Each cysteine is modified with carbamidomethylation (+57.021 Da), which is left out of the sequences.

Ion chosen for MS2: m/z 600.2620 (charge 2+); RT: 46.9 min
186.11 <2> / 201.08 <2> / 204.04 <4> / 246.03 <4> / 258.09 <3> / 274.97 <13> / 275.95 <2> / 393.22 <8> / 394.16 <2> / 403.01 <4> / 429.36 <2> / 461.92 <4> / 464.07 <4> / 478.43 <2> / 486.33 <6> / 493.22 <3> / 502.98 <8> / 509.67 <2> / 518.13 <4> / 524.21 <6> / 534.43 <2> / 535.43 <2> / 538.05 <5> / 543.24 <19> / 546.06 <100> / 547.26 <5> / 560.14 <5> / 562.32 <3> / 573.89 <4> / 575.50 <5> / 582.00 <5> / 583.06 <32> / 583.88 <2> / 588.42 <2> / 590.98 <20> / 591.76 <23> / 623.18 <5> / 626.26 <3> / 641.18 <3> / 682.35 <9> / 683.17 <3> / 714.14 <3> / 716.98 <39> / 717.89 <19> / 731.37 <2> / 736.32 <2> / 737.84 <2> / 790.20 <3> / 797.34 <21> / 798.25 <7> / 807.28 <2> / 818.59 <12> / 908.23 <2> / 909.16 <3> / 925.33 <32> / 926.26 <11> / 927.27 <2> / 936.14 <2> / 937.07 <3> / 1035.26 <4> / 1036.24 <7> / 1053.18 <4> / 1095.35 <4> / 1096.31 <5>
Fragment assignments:
| m/z | ion |
|---|---|
| 246.03 | y2 +VK |
| 393.22 | y3 +F |
| 524.21 | y4 +M |
| 682.35 | y6 +GT |
| 797.34 | y7 +D |
| 925.33 | y8 +Q |
| 543.24 | y9++ +C |
| 274.97 | b2 +NC |
| 403.01 | b3 +Q |
| 518.13 | b4 +D |
| 807.28 | b7 +GTM |
| 258.09 | b2-NH3 |
| 790.20 | b7-NH3 |
| 1035.26 | b9-H2O |
| 590.98 | precursor-H2O++ |
| 394.16 | y3 iso1 |
| 683.17 | y6 iso1 |
| 798.25 | y7 iso1 |
| 926.26 | y8 iso1 |
Assignment: NCQDGTMFVK
Confidence in the match: 0.99
Next best: nothing close
Modifications: only the fixed ones
Formula: C49H78N14O17S2
Precursor error: -1.4 ppm
Share of listed intensity explained: 33%
Bond coverage: 7 of 9
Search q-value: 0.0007
Order taken from the database: G5-T6, V9-K10

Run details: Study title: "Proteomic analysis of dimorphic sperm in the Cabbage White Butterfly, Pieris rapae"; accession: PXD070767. The sample comes from Pieris rapae rapae. The study characterizes the sperm proteome of the Cabbage White butterfly, comparing fertilizing eupyrene sperm with anucleate apyrene sperm. Sperm morphs were separated by panning from wild-caught adult males, pooled three males per biological replicate (six per morph), and analyzed label-free with technical replicates. The peptides come from proteins digested with trypsin. The fragmentation method was CID, and the measurements were made on Orbitrap Fusion Lumos. MS2 resolution: low (0.5 m/z tolerance).